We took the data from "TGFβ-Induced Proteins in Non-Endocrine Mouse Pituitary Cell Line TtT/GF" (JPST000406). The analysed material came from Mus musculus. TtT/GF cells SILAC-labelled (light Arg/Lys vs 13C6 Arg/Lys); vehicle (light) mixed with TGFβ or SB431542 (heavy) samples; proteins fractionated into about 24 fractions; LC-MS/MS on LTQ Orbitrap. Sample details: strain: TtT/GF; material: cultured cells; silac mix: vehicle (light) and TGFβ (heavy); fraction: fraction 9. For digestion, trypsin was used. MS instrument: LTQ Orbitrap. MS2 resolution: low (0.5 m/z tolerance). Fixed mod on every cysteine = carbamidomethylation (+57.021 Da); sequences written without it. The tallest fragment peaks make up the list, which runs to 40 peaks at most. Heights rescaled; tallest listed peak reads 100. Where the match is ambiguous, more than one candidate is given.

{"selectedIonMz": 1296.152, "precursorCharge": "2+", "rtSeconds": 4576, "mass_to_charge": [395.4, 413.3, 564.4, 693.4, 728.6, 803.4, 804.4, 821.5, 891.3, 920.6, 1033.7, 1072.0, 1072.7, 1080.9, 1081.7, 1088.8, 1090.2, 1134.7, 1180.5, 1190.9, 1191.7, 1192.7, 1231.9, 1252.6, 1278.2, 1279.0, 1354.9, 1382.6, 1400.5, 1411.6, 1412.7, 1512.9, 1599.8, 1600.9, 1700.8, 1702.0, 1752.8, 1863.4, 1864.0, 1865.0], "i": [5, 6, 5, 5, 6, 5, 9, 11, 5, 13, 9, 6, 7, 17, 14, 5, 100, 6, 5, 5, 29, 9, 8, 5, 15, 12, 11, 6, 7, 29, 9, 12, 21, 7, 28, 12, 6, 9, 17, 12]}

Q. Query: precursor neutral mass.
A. 2590.289 Da, i.e. (m/z − 1.00728) × 2.

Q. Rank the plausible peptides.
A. AGGAGVPAFYTSTGYGTLVQEGGSPIK[Label:13C(6)] (confidence 0.99)

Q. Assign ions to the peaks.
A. b6-H2O = 395.4 | b6 = 413.3 | y6 = 564.4 | y7 = 693.4 | b9 = 728.6 | y8-H2O = 803.4 | y8-NH3 = 804.4 | y8 = 821.5 | b10 = 891.3 | y9 = 920.6 | y10 = 1033.7 | y21++ = 1090.2 | y11 = 1134.7 | b13 = 1180.5 | y12 = 1191.7 | y12 isotope = 1192.7 | y13 = 1354.9 | b15-H2O = 1382.6 | b15 = 1400.5 | y14 = 1411.6 | y14 isotope = 1412.7 | y15 = 1512.9 | y16 = 1599.8 | y16 isotope = 1600.9 | y17 = 1700.8 | y17 isotope = 1702.0 | b19-H2O = 1752.8 | y18 = 1864.0 | y18 isotope = 1865.0

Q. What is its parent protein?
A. Succinyl-CoA:3-ketoacid coenzyme A transferase 1, mitochondrial (Oxct1, Q9D0K2), residues 147 to 173.

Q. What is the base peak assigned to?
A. The peak at m/z 1090.2 is the ion y21++, which here means the last 21 residues (PAFYTSTGYGTLVQEGGSPIK), charge 2+.

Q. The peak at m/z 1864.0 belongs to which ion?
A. Identity of m/z 1864.0: y18 - the last 18 residues (YTSTGYGTLVQEGGSPIK), charge 1+.

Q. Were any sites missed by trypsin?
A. Count: 0.